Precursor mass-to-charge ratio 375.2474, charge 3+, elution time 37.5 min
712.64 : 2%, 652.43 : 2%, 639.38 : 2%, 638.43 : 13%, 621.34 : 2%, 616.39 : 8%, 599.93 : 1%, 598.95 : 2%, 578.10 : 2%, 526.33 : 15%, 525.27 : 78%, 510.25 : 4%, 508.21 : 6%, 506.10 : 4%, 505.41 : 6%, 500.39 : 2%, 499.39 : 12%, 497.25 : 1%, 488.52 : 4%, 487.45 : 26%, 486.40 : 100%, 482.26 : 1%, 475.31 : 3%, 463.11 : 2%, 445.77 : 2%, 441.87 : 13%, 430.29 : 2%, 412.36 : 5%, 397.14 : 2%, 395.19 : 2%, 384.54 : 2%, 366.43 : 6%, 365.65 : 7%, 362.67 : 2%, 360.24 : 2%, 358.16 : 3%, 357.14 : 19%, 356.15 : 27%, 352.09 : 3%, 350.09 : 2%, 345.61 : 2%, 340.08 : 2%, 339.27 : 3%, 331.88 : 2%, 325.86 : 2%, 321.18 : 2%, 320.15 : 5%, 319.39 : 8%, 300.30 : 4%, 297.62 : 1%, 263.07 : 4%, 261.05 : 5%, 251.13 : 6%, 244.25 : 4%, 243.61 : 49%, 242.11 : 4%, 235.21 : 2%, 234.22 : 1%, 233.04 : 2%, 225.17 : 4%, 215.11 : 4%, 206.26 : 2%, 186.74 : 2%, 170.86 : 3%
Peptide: KAVILIGGPQK (probable, 95%)
Modifications: none; Elemental formula: C52H94N14O13; Theoretical neutral mass: 1122.7125 Da; Share of listed intensity explained: 56%; Backbone bonds with an ion: 3 of 10; Protein: Mannose-1-phosphate guanylyltransferase regulatory subunit alpha (GMPPA, Q96IJ6); Location: 3-13; Taxon: Homo sapiens; Order not shown by the fragments: K1-I4, G7-K11
Identified fragments: 243.61 y5++; 300.30 y6++; 412.36 b4; 486.40 y5; 487.45 y5 iso1; 525.27 b5; 526.33 b5 iso1; 638.43 b6; 639.38 b6 iso1

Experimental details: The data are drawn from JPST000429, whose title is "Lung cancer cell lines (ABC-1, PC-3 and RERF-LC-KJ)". Material from Homo sapiens was analysed. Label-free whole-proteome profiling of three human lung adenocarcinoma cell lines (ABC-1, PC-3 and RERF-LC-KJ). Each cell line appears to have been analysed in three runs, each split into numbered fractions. Recorded for this sample: strain: ABC-1; material: cells; health: lung adenocarcinoma. The digest was prepared with trypsin. Instrument = LTQ Orbitrap; fragmentation = CID. Fragments were measured at unit resolution, so match them within 0.5 m/z.